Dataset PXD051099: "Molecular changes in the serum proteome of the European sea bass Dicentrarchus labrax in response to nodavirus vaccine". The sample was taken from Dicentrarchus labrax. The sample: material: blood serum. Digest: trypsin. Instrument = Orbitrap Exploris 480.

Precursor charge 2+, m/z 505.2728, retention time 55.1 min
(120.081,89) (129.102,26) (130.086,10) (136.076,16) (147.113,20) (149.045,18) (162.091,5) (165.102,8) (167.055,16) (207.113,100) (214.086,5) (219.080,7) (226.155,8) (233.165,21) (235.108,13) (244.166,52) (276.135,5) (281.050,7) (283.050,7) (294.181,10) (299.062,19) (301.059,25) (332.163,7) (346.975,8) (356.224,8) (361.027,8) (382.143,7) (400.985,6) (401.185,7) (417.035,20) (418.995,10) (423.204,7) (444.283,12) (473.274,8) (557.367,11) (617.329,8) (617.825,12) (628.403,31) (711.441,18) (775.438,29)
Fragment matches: 147.113 y1, 244.166 y2, 444.283 y4, 557.367 y5, 628.403 y6, 775.438 y7, 235.108 b2, 382.143 b3, 129.102 y1-H2O, 130.086 y1-NH3, 226.155 y2-H2O, 711.441 y7-CH4SO, 207.113 a2, 473.274 precursor-CH4SO++, 219.080 int M(+15.99)A, 332.163 int M(+15.99)AL, 120.081 imm. F
Putative peptide: SFM(+15.99)ALSLPK
Confidence: 0.99
Elemental formula: C46H76N10O13S; Calculated monoisotopic mass: 1008.5314 Da; Precursor error: -0.4 ppm; Bonds covered: 6 of 8; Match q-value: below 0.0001; Source protein: Serpin domain-containing protein (LOC127368456, A0A8C4H2Q1); Position in protein: 299-307; Protein's organism: Dicentrarchus labrax; Measured neutral mass: 1008.531 Da; Order not shown by the fragments: S1-F2, S6-L7